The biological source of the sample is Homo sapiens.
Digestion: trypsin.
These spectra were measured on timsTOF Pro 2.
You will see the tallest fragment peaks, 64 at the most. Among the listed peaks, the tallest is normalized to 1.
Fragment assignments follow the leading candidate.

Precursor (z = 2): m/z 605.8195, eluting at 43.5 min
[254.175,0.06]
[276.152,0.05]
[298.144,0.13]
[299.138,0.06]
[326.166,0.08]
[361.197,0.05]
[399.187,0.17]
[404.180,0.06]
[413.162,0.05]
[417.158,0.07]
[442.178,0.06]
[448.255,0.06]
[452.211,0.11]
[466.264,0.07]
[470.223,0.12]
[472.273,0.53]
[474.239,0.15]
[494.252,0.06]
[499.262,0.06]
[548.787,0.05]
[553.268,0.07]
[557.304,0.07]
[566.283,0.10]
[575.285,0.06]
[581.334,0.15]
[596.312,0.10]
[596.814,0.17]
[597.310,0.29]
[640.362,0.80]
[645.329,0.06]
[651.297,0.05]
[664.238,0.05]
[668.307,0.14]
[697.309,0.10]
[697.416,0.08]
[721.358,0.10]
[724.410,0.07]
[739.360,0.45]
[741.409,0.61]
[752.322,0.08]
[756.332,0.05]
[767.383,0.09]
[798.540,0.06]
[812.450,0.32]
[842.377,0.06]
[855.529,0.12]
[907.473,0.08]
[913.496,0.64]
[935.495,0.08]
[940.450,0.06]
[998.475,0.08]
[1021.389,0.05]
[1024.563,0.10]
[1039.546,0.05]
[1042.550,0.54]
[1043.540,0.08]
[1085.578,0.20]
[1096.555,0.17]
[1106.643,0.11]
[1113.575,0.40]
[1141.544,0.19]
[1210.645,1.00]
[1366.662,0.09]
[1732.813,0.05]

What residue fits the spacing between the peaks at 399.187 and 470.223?
It works out to 71.036, which fits alanine (A) (residue mass 71.037).

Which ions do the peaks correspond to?
y2 at 276.152 | b3 at 298.144 | b4 at 399.187 | y9-H2O 2+ at 448.255 | b5-H2O at 452.211 | b5 at 470.223 | y4 at 472.273 | y11-NH3 2+ at 548.787 | b6-H2O at 553.268 | y11 2+ at 557.304 | prec-H2O 2+ at 596.814 | prec-NH3 2+ at 597.310 | y6 at 640.362 | b8-H2O at 721.358 | b8 at 739.360 | y7 at 741.409 | y8 at 812.450 | y9 at 913.496 | b10 at 935.495 | y10 at 1042.550 | y11-NH3 at 1096.555 | y11 at 1113.575

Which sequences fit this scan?
PAETATPAPVEK
Estimated probability: 0.99